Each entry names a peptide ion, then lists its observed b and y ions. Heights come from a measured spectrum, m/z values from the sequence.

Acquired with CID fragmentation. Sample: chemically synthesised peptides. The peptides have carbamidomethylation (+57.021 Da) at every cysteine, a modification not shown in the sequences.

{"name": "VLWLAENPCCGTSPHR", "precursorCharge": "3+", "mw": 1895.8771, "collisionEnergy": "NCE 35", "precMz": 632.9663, "ms2": [[213.160, 40, "b2"], [399.239, 80, "b3"], [512.323, 70, "b4"], [536.227, 60, "y9^2+"], [583.360, 50, "b5"], [593.248, 90, "y10^2+"], [657.769, 170, "y11^2+"], [693.288, 500, "y12^2+"], [712.403, 30, "b6"], [749.830, 350, "y13^2+"], [842.870, 1000, "y14^2+"], [899.412, 30, "y15^2+"]]}

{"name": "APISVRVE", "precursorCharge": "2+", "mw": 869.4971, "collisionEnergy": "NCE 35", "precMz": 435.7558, "ms2": [[148.060, 20, "y1"], [169.097, 140, "b2"], [247.129, 30, "y2"], [282.181, 130, "b3"], [312.695, 20, "b6^2+"], [351.711, 170, "y6^2+"], [362.229, 50, "b7^2+"], [369.213, 70, "b4"], [400.237, 1000, "y7^2+"], [403.230, 100, "y3"], [468.282, 20, "b5"], [502.298, 170, "y4"], [589.330, 720, "y5"], [624.383, 40, "b6"], [702.414, 400, "y6"], [723.451, 70, "b7"], [799.467, 20, "y7"]]}

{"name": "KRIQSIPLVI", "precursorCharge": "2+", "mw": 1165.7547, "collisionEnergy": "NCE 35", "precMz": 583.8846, "ms2": [[231.170, 60, "y2"], [398.287, 20, "b3"], [412.261, 30, "b7^2+"], [441.307, 290, "y4"], [468.803, 150, "b8^2+"], [518.337, 1000, "b9^2+"], [526.346, 70, "b4"], [613.378, 10, "b5"], [726.462, 540, "b6"], [823.515, 20, "b7"], [936.599, 110, "b8"], [1035.667, 20, "b9"]]}

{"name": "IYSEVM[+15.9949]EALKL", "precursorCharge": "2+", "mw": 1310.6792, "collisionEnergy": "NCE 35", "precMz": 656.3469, "ms2": [[260.197, 250, "y2"], [277.155, 190, "b2"], [364.187, 40, "b3"], [373.281, 60, "y3"], [410.236, 20, "y7^2+"], [444.318, 50, "y4"], [474.757, 30, "y8^2+"], [493.229, 30, "b4"], [518.273, 50, "y9^2+"], [573.361, 80, "y5"], [590.800, 450, "b10^2+"], [592.298, 100, "b5"], [599.805, 110, "y10^2+"], [720.396, 100, "y6"], [739.333, 60, "b6"], [819.464, 70, "y7"], [868.376, 30, "b7"], [939.413, 120, "b8"], [948.507, 60, "y8"], [1035.539, 780, "y9"], [1052.497, 1000, "b9"], [1180.592, 60, "b10"], [1198.602, 20, "y10"]]}

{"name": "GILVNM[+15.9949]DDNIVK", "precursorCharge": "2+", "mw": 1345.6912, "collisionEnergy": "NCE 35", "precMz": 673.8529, "ms2": [[246.181, 60, "y2"], [284.197, 250, "b3"], [359.265, 30, "y3"], [383.265, 140, "b4"], [473.308, 40, "y4"], [482.724, 120, "y8^2+"], [497.308, 30, "b5"], [532.258, 230, "y9^2+"], [588.800, 1000, "y10^2+"], [644.344, 50, "b6"], [645.342, 80, "y11^2+"], [703.362, 140, "y6"], [759.371, 30, "b7"], [850.398, 170, "y7"], [874.398, 30, "b8"], [964.440, 920, "y8"], [988.440, 20, "b9"], [1063.509, 290, "y9"], [1101.525, 100, "b10"], [1176.593, 60, "y10"], [1200.593, 120, "b11"]]}

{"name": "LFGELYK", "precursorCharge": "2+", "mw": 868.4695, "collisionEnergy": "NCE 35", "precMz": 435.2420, "ms2": [[261.160, 270, "b2"], [310.176, 20, "y2"], [378.700, 20, "y6^2+"], [423.260, 30, "y3"], [447.224, 10, "b4"], [552.303, 10, "y4"], [609.324, 1000, "y5"], [723.371, 10, "b6"], [756.393, 140, "y6"]]}

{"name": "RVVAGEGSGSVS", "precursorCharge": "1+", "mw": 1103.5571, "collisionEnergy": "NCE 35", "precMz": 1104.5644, "ms2": [[355.245, 40, "b3"], [426.282, 40, "b4"], [483.304, 120, "b5"], [493.225, 10, "y6"], [612.346, 1000, "b6"], [669.368, 50, "b7"], [679.289, 20, "y8"], [756.400, 70, "b8"], [813.421, 90, "b9"], [900.453, 310, "b10"], [948.463, 20, "y11"], [999.522, 980, "b11"]]}